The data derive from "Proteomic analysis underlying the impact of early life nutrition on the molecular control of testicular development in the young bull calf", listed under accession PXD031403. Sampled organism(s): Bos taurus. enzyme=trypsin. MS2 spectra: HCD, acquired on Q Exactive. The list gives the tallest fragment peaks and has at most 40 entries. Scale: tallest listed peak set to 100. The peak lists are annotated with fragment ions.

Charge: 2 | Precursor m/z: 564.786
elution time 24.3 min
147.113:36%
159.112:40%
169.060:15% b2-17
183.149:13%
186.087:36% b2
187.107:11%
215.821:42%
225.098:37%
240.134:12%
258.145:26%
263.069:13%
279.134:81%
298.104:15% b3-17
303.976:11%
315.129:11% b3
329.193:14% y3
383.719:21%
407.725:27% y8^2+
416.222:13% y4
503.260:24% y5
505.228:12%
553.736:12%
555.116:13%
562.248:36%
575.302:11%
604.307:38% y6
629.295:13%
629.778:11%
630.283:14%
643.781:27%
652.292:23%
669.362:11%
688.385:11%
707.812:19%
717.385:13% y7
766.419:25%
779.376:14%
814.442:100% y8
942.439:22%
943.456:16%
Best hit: ANEPLTSSPGR
How sure: firm
Modifications: none | Formula: C46H77N15O18 | Explained intensity: 33% | Precursor neutral mass: 1127.557 Da